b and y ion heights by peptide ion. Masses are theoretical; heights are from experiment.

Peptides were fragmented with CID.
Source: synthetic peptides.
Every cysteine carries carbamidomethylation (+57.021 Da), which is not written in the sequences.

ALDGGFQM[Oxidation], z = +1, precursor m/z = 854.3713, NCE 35
294.112, 27.00 [y2]
357.177, 1.00 [b4]
414.198, 4.00 [b5]
441.180, 21.00 [y3]
498.202, 11.00 [y4]
555.223, 33.01 [y5]
561.267, 20.00 [b6]
670.250, 60.01 [y6]
689.325, 100.00 [b7]
783.334, 2.00 [y7]

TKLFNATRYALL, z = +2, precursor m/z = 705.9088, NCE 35
230.150, 1.00 [b2]
343.234, 2.00 [b3]
466.769, 5.00 [b8^2]
490.302, 1.00 [b4]
548.301, 4.00 [b9^2]
583.819, 25.00 [b10^2]
591.338, 3.00 [y10^2]
604.345, 8.00 [b5]
635.388, 7.00 [y5]
640.362, 100.00 [b11^2]
655.385, 7.00 [y11^2]
675.382, 11.00 [b6]
736.435, 4.00 [y6]
807.472, 4.00 [y7]
921.515, 6.00 [y8]
932.531, 5.00 [b8]
1068.584, 10.00 [y9]
1095.595, 1.00 [b9]
1166.632, 3.00 [b10]
1181.668, 13.00 [y10]
1279.716, 1.00 [b11]

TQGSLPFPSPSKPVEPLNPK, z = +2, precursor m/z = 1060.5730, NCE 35
358.208, 11.00 [y3]
374.167, 1.00 [b4]
471.293, 3.00 [y4]
487.251, 4.00 [b5]
554.822, 1.00 [y10^2]
568.345, 50.00 [y5]
603.348, 5.00 [y11^2]
614.322, 2.00 [b12^2]
695.390, 31.01 [y13^2]
697.388, 13.00 [y6]
731.372, 6.00 [b7]
768.925, 2.00 [y14^2]
776.904, 3.00 [b15^2]
796.456, 2.00 [y7]
817.451, 100.00 [y15^2]
825.430, 2.00 [b16^2]
873.993, 17.00 [y16^2]
881.972, 3.00 [b17^2]
893.509, 50.98 [y8]
915.457, 9.00 [b9]
917.509, 4.00 [y17^2]
938.994, 11.00 [b18^2]
946.020, 32.01 [y18^2]
987.520, 3.00 [b19^2]
1010.049, 1.00 [y19^2]
1012.510, 5.00 [b10]
1021.604, 7.00 [y9]
1099.542, 2.00 [b11]
1108.636, 3.00 [y10]
1205.689, 33.01 [y11]
1227.637, 8.00 [b12]
1292.721, 8.00 [y12]
1324.690, 2.00 [b13]
1389.774, 87.01 [y13]
1423.758, 11.00 [b14]
1536.842, 8.00 [y14]
1552.801, 41.99 [b15]
1633.895, 52.00 [y15]
1649.853, 2.00 [b16]
1746.979, 1.00 [y16]
1762.937, 5.00 [b17]
1876.980, 21.00 [b18]

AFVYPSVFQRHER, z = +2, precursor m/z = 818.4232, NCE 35
304.162, 9.75 [y2]
318.181, 36.60 [b3]
436.728, 9.75 [y6^2]
441.220, 43.90 [y3]
481.245, 7.32 [b4]
486.262, 4.88 [y7^2]
529.778, 7.32 [y8^2]
578.297, 70.75 [b5]
597.322, 9.75 [y4]
598.317, 4.88 [b10^2]
659.836, 56.10 [y10^2]
665.329, 14.64 [b6]
666.846, 4.88 [b11^2]
709.370, 51.22 [y11^2]
725.380, 14.64 [y5]
731.367, 12.19 [b12^2]
764.398, 21.95 [b7]
782.905, 36.60 [y12^2]
872.449, 17.08 [y6]
911.466, 7.32 [b8]
971.517, 7.32 [y7]
1039.525, 7.32 [b9]
1058.549, 7.32 [y8]
1155.602, 58.54 [y9]
1195.626, 34.16 [b10]
1318.665, 7.32 [y10]
1332.685, 24.39 [b11]
1417.734, 7.32 [y11]
1461.727, 100.00 [b12]

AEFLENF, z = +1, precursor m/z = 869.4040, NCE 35
280.129, 2.70 [y2]
348.155, 8.11 [b3]
409.172, 8.11 [y3]
461.239, 21.62 [b4]
522.256, 13.51 [y4]
590.282, 75.68 [b5]
669.324, 45.95 [y5]
704.325, 100.00 [b6]
798.367, 8.11 [y6]

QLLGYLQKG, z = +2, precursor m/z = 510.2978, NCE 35
204.134, 25.00 [y2]
242.150, 17.86 [b2]
332.193, 25.00 [y3]
333.184, 7.14 [y6^2]
355.234, 17.86 [b3]
389.727, 64.31 [y7^2]
412.255, 7.14 [b4]
445.277, 75.00 [y4]
446.269, 100.00 [y8^2]
472.782, 17.86 [b8^2]
575.319, 17.86 [b5]
608.340, 25.00 [y5]
665.362, 82.13 [y6]
688.403, 7.14 [b6]
778.446, 53.56 [y7]
816.461, 14.28 [b7]
891.530, 7.14 [y8]

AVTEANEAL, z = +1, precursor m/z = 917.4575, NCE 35
401.203, 2.00 [b4]
446.225, 4.00 [y4]
472.240, 9.00 [b5]
517.262, 6.00 [y5]
586.283, 12.00 [b6]
646.304, 7.00 [y6]
715.326, 75.00 [b7]
747.352, 22.00 [y7]
786.363, 100.00 [b8]

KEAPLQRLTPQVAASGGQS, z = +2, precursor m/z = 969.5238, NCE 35
329.182, 3.00 [b3]
435.183, 7.00 [y5]
506.221, 9.00 [y6]
519.309, 1.00 [b9^2]
539.319, 3.00 [b5]
567.835, 1.00 [b10^2]
577.258, 16.00 [y7]
631.864, 4.00 [b11^2]
667.377, 6.00 [b6]
676.326, 7.00 [y8]
681.399, 6.00 [b12^2]
716.917, 12.00 [b13^2]
752.436, 31.01 [b14^2]
795.952, 39.99 [b15^2]
804.385, 2.00 [y9]
805.436, 9.00 [y16^2]
823.478, 11.00 [b7]
824.462, 15.00 [b16^2]
840.955, 15.00 [y17^2]
852.973, 21.00 [b17^2]
901.437, 100.00 [y10]
905.476, 6.00 [y18^2]
917.003, 99.02 [b18^2]
936.562, 18.99 [b8]
1002.485, 11.00 [y11]
1037.610, 75.98 [b9]
1115.569, 2.00 [y12]
1134.663, 3.00 [b10]
1262.722, 16.00 [b11]
1271.670, 9.00 [y13]
1361.790, 35.01 [b12]
1399.729, 4.00 [y14]
1432.827, 22.00 [b13]
1503.864, 16.00 [b14]
1609.866, 13.00 [y16]
1680.903, 5.00 [y17]
1704.939, 1.00 [b17]
1809.945, 2.00 [y18]

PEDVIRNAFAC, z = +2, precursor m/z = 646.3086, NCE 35
227.103, 7.00 [b2]
250.086, 33.01 [y2]
342.130, 23.00 [b3]
397.154, 18.01 [y3]
412.717, 13.00 [b7^2]
441.198, 16.00 [b4]
448.235, 9.00 [b8^2]
468.191, 3.00 [y4]
521.769, 16.00 [b9^2]
554.282, 12.00 [b5]
557.288, 33.01 [b10^2]
582.234, 5.00 [y5]
710.383, 22.00 [b6]
738.335, 38.99 [y6]
824.426, 9.00 [b7]
851.419, 33.01 [y7]
895.463, 56.01 [b8]
950.488, 12.00 [y8]
1042.532, 98.00 [b9]
1065.515, 34.01 [y9]
1113.569, 100.00 [b10]
1194.557, 5.00 [y10]

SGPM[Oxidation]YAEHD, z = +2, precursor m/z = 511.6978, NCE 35
271.104, 3.00 [y2]
389.149, 4.00 [b4]
400.146, 3.00 [y3]
439.671, 100.00 [y7^2]
445.179, 10.00 [b8^2]
468.182, 15.00 [y8^2]
471.183, 10.00 [y4]
552.212, 3.00 [b5]
623.249, 2.00 [b6]
634.247, 11.00 [y5]
752.292, 2.00 [b7]
781.282, 3.00 [y6]
878.335, 3.00 [y7]

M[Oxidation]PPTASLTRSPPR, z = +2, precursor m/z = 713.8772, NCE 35
369.224, 66.65 [y3]
456.257, 66.65 [y4]
591.833, 100.00 [y11^2]
1058.530, 33.33 [b10]

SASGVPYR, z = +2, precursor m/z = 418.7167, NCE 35
159.076, 21.00 [b2]
175.119, 6.00 [y1]
246.108, 8.00 [b3]
303.130, 4.00 [b4]
339.682, 16.00 [y6^2]
375.201, 2.00 [y7^2]
402.198, 62.01 [b5]
435.235, 100.00 [y3]
534.303, 7.00 [y4]
591.325, 15.00 [y5]
678.357, 71.00 [y6]

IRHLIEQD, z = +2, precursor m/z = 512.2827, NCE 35
262.103, 13.00 [y2]
270.192, 13.00 [b2]
317.213, 4.00 [b5^2]
381.735, 16.00 [b6^2]
391.146, 14.00 [y3]
407.251, 7.00 [b3]
445.764, 87.01 [b7^2]
455.741, 3.00 [y7^2]
504.230, 47.00 [y4]
520.335, 25.00 [b4]
617.314, 3.00 [y5]
633.419, 100.00 [b5]
754.373, 18.99 [y6]
762.462, 49.00 [b6]
890.521, 1.00 [b7]
910.474, 1.00 [y7]